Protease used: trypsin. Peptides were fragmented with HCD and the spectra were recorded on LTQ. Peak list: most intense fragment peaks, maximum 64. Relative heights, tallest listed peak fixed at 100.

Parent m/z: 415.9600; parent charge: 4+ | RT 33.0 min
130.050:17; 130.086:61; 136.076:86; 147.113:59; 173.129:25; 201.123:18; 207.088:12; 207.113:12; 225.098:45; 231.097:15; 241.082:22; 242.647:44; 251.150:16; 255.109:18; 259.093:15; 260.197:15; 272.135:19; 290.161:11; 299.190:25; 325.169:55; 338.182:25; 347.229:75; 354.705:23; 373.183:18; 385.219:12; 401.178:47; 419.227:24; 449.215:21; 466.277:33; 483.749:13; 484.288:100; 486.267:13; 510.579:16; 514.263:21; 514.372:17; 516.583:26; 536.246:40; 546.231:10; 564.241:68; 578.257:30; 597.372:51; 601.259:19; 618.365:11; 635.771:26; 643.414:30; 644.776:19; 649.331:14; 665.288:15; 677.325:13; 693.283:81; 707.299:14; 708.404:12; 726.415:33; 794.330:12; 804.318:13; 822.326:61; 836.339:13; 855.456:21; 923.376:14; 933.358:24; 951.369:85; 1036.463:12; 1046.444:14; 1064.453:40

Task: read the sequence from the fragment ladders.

With a charge of 4+, the precursor at m/z 415.9600 amounts to 1659.811 Da as a neutral molecule.

We read the y series from the C-terminus, starting from water plus a proton (19.018):
y1 147.113: +128.095 = K
y2 260.197: +113.084 = L/I
y3 347.229: +87.032 = S
y4 484.288: +137.059 = H
y5 597.372: +113.084 = L/I
y6 726.415: +129.043 = E
y7 855.456: +129.041 = E
From the final y ion to the whole peptide (MH+): 805.36 = a gap, left open

b fragments, read from the N-terminus, starting with one proton (1.007):
b? 385.219: +384.212 = a gap, left open
b? 514.263: +129.044 = E
b? 677.325: +163.062 = Y
b? 1064.453: +387.128 = a gap, left open

From b 677.325, y 855.456 and the neutral mass: 129.04 = E

Result: <gap 384.212>EYEEELHSLK, incomplete where a mass is shown. Leu and Ile weigh the same, so both are written L.

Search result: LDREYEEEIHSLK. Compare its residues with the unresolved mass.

384.212 = LDR (calculated 384.212)
Peptide mass: 1659.810 Da (calculated).

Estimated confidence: confident, 99%
Interpreted peaks: y1-NH3 (130.086), imm Y (136.076), y1 (147.113), a2 (201.123), HS-H2O internal (207.088), HS internal (225.098), EE-CO internal (231.097), EE-H2O internal (241.082), y4²⁺ (242.647), IH internal (251.150), EE internal (259.093), y2 (260.197), DR internal (272.135), y5²⁺ (299.190), IHS internal (338.182), y3 (347.229), y6-H2O²⁺ (354.705), b3 (385.219), DRE internal (401.178), y7-H2O²⁺ (419.227), REY internal (449.215), y4-H2O (466.277), y8-H2O²⁺ (483.749), y4 (484.288), a4 (486.267), b4 (514.263), y12³⁺ (516.583), DREY internal (564.241), REYE internal (578.257), y5 (597.372), a5 (649.331), b5 (677.325), y6-H2O (708.404), y6 (726.415), y7 (855.456), a8 (1036.463), b8-H2O (1046.444), b8 (1064.453)